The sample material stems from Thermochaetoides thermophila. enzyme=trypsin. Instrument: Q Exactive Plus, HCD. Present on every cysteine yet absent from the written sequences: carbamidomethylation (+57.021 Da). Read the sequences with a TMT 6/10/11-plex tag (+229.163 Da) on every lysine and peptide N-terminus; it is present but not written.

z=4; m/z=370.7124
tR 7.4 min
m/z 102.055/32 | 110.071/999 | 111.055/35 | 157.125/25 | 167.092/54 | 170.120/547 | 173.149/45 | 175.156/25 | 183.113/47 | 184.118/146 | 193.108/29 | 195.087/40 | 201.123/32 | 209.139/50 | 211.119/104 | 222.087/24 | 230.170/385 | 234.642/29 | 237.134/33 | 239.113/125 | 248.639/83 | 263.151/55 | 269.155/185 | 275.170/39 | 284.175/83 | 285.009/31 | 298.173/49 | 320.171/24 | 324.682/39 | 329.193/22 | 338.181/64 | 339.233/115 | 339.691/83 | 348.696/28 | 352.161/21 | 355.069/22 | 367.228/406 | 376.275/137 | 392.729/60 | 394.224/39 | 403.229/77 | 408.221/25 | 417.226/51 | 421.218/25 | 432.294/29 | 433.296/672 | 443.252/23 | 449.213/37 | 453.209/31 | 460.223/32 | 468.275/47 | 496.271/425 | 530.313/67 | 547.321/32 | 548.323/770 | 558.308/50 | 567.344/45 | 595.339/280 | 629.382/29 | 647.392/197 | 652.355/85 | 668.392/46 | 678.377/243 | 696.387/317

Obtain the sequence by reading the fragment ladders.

The precursor at m/z 370.7124, charge 4+, has a neutral mass of 1478.820 Da.

y ladder, starting at 19.018 for water plus a proton, read from the C-terminus:
y1 376.275: +357.257 = K(+229.16)
y2 433.296: +57.021 = G
y3 548.323: +115.027 = D
y4 647.392: +99.069 = V
Gap from the last y ion to MH+: 832.44 = a stretch that the mass alone does not identify

Beginning at a proton (1.007), read the b ions from the N-terminus:
b1 367.228: +366.221 = H with the terminal +229.16
b2 496.271: +129.043 = E
b3 595.339: +99.068 = V
b4 696.387: +101.048 = T

From b 696.387, y 647.392 and the neutral mass: 137.06 = H

The peptide assignment is HEVTHVDGK, for which the calculated mass is 1478.825 Da.

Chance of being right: 0.99
Marked peaks: 102.055 immonium E, 110.071 immonium H, 183.113 internal VT-H2O, 184.118 b1^2, 201.123 internal VT, 209.139 internal HV-CO, 211.119 internal TH-CO, 230.170 tag ion, 237.134 internal HV, 239.113 internal TH, 248.639 b2^2, 298.173 b3^2, 320.171 internal VTH-H2O, 338.181 internal VTH, 339.233 a1, 339.691 b4-H2O^2, 348.696 b4^2, 352.161 internal HVD, 367.228 b1, 376.275 y1, 392.729 y5^2, 408.221 b5-H2O^2, 417.226 b5^2, 433.296 y2, 443.252 y6^2, 453.209 internal THVD, 468.275 a2, 496.271 b2, 530.313 y3-H2O, 548.323 y3, 567.344 a3, 595.339 b3, 629.382 y4-H2O, 647.392 y4, 668.392 a4, 678.377 b4-H2O, 696.387 b4